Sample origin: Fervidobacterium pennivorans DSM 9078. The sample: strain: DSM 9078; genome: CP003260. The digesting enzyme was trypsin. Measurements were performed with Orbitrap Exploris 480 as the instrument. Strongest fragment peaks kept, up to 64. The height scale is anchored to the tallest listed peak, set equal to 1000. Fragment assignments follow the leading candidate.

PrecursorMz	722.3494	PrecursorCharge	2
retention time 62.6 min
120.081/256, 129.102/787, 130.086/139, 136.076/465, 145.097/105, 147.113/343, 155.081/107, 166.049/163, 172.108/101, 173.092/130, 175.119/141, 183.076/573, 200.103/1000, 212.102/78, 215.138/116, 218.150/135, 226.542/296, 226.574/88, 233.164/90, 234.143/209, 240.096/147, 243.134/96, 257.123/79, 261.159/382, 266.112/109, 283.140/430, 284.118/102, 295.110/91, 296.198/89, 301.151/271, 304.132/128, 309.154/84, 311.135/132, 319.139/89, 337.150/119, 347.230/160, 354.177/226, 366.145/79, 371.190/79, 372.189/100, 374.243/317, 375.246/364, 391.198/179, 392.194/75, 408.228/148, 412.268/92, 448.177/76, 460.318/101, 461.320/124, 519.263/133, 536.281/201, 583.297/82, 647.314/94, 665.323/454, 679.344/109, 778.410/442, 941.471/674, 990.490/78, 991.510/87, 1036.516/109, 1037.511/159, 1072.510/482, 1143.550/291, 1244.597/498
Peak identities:
- y1 +K, 147.113
- y2 +A, 218.150
- y3 +W[+3.9949], 408.228
- y4 +Q, 536.281
- y5 +E, 665.323
- y6 +I, 778.410
- y7 +Y, 941.471
- y8 +M, 1072.510
- y9 +A, 1143.550
- y10 +T, 1244.597
- b2 +AQ, 200.103
- b3 +T, 301.151
- b4 +A, 372.189
- y1-H2O, 129.102
- y1-NH3, 130.086
- y3-NH3, 391.198
- y5-H2O, 647.314
- b2-NH3, 183.076
- b3-H2O, 283.140
- b4-H2O, 354.177
- a2, 172.108
- TA-CO internal, 145.097
- TA-H2O internal, 155.081
- TA internal, 173.092
- IE-CO internal, 215.138
- IE internal, 243.134
- MY internal, 295.110
- TAM internal, 304.132
- QW[+3.9949] internal, 319.139
- IEQ internal, 371.190
- immonium Y, 136.076
Sequence: AQTAMYIEQW[+3.9949]AK (90%)
Calculated mass: 1442.6864 Da
Error: -1.5 ppm
Backbone bonds with an ion: 10 of 11
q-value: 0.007
From protein: ABC-type dipeptide transport system, periplasmic component (Ferpe_1462, H9UDD8)
Taxon: Fervidobacterium pennivorans
Observed mass: 1442.684 Da
Stretches of unproven order: A1-Q2